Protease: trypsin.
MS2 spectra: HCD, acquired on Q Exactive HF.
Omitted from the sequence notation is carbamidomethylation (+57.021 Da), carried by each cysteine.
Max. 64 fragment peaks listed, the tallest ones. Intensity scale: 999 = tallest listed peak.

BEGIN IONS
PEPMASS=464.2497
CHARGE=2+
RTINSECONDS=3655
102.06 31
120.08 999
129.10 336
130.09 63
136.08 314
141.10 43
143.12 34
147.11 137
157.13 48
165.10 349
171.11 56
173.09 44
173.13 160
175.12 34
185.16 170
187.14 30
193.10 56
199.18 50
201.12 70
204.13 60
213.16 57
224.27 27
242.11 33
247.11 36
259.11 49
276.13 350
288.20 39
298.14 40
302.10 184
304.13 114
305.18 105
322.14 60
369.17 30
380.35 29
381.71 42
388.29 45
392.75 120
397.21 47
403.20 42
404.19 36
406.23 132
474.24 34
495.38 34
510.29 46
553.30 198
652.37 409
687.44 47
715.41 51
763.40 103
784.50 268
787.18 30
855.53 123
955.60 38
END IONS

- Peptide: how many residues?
  The peptide is 8 residues long.

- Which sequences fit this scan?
  FQVFTTGK
Chance of being right: 99%

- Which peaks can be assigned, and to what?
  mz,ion
147.11,y1
204.13,y2
305.18,y3
406.23,y4
553.30,y5
652.37,y6
276.13,b2
129.10,y1-H2O
130.09,y1-NH3
763.40,y7-NH3
381.71,y7-H2O 2+
259.11,b2-NH3
120.08,imm(F)
Probably co-isolated: IGYTVAPAEVIKK [z=3] - b2 171.11, y3 388.29, y6 687.44, y7 784.50, y8 855.53